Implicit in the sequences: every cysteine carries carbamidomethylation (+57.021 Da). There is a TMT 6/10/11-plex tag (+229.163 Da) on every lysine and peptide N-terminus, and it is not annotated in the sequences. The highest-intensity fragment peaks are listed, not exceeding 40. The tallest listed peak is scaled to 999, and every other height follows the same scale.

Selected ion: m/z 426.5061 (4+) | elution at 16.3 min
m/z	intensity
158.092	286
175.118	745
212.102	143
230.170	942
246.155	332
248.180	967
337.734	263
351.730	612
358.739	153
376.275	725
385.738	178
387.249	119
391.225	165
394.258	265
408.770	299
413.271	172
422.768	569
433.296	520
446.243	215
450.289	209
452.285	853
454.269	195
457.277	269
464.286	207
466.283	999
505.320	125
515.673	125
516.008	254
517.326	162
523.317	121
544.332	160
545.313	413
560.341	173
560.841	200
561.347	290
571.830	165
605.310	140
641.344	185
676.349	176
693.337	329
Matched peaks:
  376.275 y1
  433.296 y2
  394.258 b3++
  422.768 b4++
  466.283 b5++
  571.830 b7++
  544.332 y3-NH3
  457.277 b5-H2O++
  230.170 tag ion
First choice: KAEGSPNQGK
Confidence: firm, 99%
Next best: none
Mods: only the fixed ones
Calculated monoisotopic mass: 1701.9982 Da
Mass error: -1.7 ppm
Intensity explained: 34%
Bonds covered: 6 of 9
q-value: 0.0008
Measured neutral mass: 1701.995 Da

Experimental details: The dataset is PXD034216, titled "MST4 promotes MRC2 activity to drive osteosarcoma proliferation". The sample analysed here came from Homo sapiens. Sample conditions: strain: SaOS-2; material: osteosarcoma cells; tmt mix: MST4 overexpression and empty vector control, three replicates each. Digestion was done with trypsin. Note that the data were acquired on Orbitrap Fusion with HCD fragmentation.